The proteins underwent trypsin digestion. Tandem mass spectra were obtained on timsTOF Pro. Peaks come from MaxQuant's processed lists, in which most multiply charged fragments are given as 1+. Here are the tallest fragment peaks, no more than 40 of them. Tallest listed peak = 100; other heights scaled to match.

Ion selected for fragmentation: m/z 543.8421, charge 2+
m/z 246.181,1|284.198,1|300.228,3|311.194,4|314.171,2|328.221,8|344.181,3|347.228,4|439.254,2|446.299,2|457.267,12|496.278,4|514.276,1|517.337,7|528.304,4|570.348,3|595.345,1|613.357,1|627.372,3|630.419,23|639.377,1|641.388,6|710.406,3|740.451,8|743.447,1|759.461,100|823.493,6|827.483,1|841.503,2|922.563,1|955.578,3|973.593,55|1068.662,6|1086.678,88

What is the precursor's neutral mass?
Result 1085.670 Da; calc: (m/z − 1.00728) × 2.

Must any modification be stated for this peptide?
Yep: hydroxyisobutyrylation on K2.

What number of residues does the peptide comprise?
Length: 9 residues.

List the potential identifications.
IK[hydroxyisobutyryl]EIAVTVK
Probability correct: 90%
Other possibilities: none found

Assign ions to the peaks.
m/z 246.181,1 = y2|284.198,1 = IAV internal|300.228,3 = a2|311.194,4 = b2-NH3|314.171,2 = EIA internal|328.221,8 = b2|344.181,3 = K[hydroxyisobutyryl]E internal|347.228,4 = y3|439.254,2 = b3-H2O|446.299,2 = y4|457.267,12 = b3|496.278,4 = ?|514.276,1 = ?|517.337,7 = y5|528.304,4 = K[hydroxyisobutyryl]EIA internal|570.348,3 = b4|595.345,1 = ?|613.357,1 = ?|627.372,3 = ?|630.419,23 = y6|639.377,1 = ?|641.388,6 = b5|710.406,3 = ?|740.451,8 = b6|743.447,1 = ?|759.461,100 = y7|823.493,6 = b7-H2O|827.483,1 = ?|841.503,2 = b7|922.563,1 = b8-H2O|955.578,3 = y8-H2O|973.593,55 = y8|1068.662,6 = ?|1086.678,88 = parent